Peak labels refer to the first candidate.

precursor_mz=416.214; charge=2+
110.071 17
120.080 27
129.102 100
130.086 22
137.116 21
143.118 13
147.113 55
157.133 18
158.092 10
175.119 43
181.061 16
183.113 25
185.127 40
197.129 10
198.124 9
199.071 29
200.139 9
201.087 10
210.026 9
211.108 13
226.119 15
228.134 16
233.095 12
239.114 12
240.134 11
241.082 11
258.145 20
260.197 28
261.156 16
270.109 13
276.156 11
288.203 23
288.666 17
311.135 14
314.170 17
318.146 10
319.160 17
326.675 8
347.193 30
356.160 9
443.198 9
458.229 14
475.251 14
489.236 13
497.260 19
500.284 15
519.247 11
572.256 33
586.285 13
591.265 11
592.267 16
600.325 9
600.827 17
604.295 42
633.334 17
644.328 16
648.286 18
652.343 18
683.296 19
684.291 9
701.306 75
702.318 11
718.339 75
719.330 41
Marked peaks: 147.113: y1 +K, 276.156: y2 +E, 347.193: y3 +A, 475.251: y4 +Q, 604.295: y5 +E, 718.339: y6 +N, 228.134: b2 +LN, 129.102: y1-H2O, 130.086: y1-NH3, 258.145: y2-H2O, 458.229: y4-NH3, 586.285: y5-H2O, 701.306: y6-NH3, 211.108: b2-NH3, 200.139: a2
Potential peptides:
* LNEQAEK: 99%
Molecular formula: C34H58N10O14; Share of listed intensity explained: 38%; Bond coverage: 6 of 6; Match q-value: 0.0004; Protein: Unconventional myosin-Vc (MYO5C, Q9NQX4); Position in protein: 1232-1238; Observed mass: 830.413 Da

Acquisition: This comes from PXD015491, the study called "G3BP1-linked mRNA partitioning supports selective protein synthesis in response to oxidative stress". Sample species: Homo sapiens. Recorded for this sample: strain: PC-3; material: cells; extract: streptavidin pull-down of APEX-biotinylated proteins; silac mix: light empty-vector APEX control and heavy APEX-G3BP1. Cleavage enzyme: trypsin. MS2 spectra: HCD, acquired on Orbitrap Fusion Lumos.